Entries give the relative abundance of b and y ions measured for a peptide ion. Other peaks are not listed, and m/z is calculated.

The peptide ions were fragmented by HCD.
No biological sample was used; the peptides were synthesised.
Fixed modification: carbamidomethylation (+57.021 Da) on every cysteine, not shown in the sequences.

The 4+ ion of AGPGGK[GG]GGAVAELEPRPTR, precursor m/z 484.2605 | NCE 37
129.07 6 b2
175.12 9 y1
226.12 2 b3
313.69 59 y5²⁺
320.16 4 b7²⁺
333.19 2 y8³⁺
373.22 8 y3
378.21 2 y6²⁺
434.75 30 y7²⁺
499.27 31 y8²⁺
521.27 2 b16³⁺
532.29 2 y14³⁺
534.79 100 y9²⁺
584.33 27 y10²⁺
602.66 4 y17³⁺
619.85 6 y11²⁺
626.37 7 y5
639.32 15 b7
648.36 11 y12²⁺
676.87 33 y13²⁺
696.34 6 b8
767.38 7 b9
797.94 5 y14²⁺
826.45 3 y15²⁺
854.96 6 y16²⁺
866.45 2 b10

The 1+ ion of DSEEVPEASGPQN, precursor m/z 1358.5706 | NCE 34
203.07 3 b2
261.12 4 y2
332.11 8 b3
358.17 58 y3
415.19 26 y4
461.15 36 b4
502.23 16 y5
560.22 10 b5
573.26 15 y6
657.27 1 b6
702.31 2 y7
799.36 100 y8
857.35 4 b8
898.43 4 y9
944.38 2 b9
1001.41 3 b10

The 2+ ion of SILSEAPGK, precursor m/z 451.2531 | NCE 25
201.12 43 b2
301.19 17 y3
314.21 6 b3
351.20 12 y7²⁺
372.22 7 y4
501.27 7 y5
588.30 39 y6
701.38 100 y7

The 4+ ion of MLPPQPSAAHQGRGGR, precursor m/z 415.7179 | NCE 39
175.12 35 y1
245.13 8 b2
256.47 5 y7³⁺
289.16 8 y3
315.68 6 y6²⁺
384.20 17 y7²⁺
419.72 19 y8²⁺
440.23 4 y13³⁺
455.24 21 y9²⁺
498.76 30 y10²⁺
502.28 4 y5
547.28 100 y11²⁺
567.30 7 b5
611.31 10 y12²⁺
630.34 4 y6
659.84 8 y13²⁺
751.38 4 b7
822.42 4 b8

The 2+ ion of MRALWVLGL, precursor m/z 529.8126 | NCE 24
132.10 14 y1
189.12 68 y2
288.15 1 b2
302.21 30 y3
329.68 1 b5²⁺
379.21 11 b6²⁺
401.28 5 y4
435.75 12 b7²⁺
464.27 13 b8²⁺
472.27 6 b4
587.36 3 y5
658.35 18 b5
757.42 89 b6
870.50 100 b7
927.52 26 b8

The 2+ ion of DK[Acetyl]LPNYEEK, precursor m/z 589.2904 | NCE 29
147.11 2 y1
276.16 3 y2
286.14 75 b2
390.18 2 y6²⁺
399.22 18 b3
405.20 2 y3
568.26 4 y4
682.30 4 y5
779.36 100 y6
892.44 34 y7
902.43 1 b7

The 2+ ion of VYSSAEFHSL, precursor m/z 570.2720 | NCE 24
132.10 2 y1
219.13 3 y2
263.14 30 b2
350.17 6 b3
356.19 5 y3
439.21 2 y8²⁺
503.26 4 y4
504.72 1 b9²⁺
508.24 1 b5
520.74 5 y9²⁺
632.30 6 y5
703.34 8 y6
790.37 15 y7
877.41 100 y8
1040.47 14 y9

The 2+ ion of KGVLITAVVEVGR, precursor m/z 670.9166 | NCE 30
175.12 13 y1
186.12 10 b2
232.14 5 y2
285.19 20 b3
331.21 12 y3
398.28 31 b4
460.25 9 y4
511.36 39 b5
559.32 16 y5
612.41 7 b6
658.39 23 y6
729.43 36 y7
782.51 5 b8
830.47 100 y8
881.58 6 b9
943.56 64 y9
1010.62 4 b10
1056.64 43 y10
1155.71 8 y11
1212.73 26 y12

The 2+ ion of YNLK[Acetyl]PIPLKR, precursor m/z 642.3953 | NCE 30
175.12 6 y1
278.11 26 b2
362.25 1 y6²⁺
391.20 13 b3
447.30 6 y7²⁺
503.84 7 y8²⁺
513.35 11 y4
560.86 5 y9²⁺
561.30 7 b4
626.43 2 y5
723.49 100 y6
771.44 2 b6
893.59 15 y7
1006.68 9 y8

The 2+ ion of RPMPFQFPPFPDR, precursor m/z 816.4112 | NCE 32
175.12 100 y1
387.20 11 y3
624.31 8 y10²⁺
728.37 20 y6
738.36 5 y12²⁺
757.38 12 b6
875.44 12 y7
904.45 28 b7
1245.62 19 b10
1247.62 22 y10
1378.66 6 y11
1457.70 39 b12
1475.71 30 y12

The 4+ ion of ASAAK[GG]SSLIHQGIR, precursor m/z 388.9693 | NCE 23
159.08 45 b2
175.12 5 y1
230.11 6 b3
272.15 6 b5²⁺
301.15 4 b4
305.67 24 y5²⁺
345.22 11 y3
362.22 18 y6²⁺
418.24 29 y10³⁺
418.76 23 y7²⁺
441.92 44 y11³⁺
460.25 5 b13³⁺
462.27 37 y8²⁺
465.60 100 y12³⁺
473.28 25 y4
494.61 65 y13³⁺
505.79 93 y9²⁺
610.34 22 y5
626.86 29 y10²⁺
662.38 20 y11²⁺
723.43 8 y6

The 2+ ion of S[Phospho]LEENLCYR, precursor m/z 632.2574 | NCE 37
175.12 25 y1
281.09 4 b2
338.18 25 y2
410.13 4 b3
492.22 1 y7²⁺
498.21 46 y3
611.30 31 y4
725.34 59 y5
854.38 100 y6
983.43 52 y7
1096.51 7 y8

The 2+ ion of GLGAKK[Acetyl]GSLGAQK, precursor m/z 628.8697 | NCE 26
147.11 40 y1
171.11 12 b2
228.13 18 b3
275.17 18 y2
299.17 33 b4
346.21 9 y3
403.23 29 y4
427.27 14 b5
479.79 16 y9²⁺
515.31 42 y10²⁺
543.82 100 y11²⁺
597.37 38 b6
600.36 13 y12²⁺
660.37 67 y7
830.47 80 y8
854.51 35 b9
958.57 32 y9
982.57 37 b11
1086.63 13 y11
1110.63 31 b12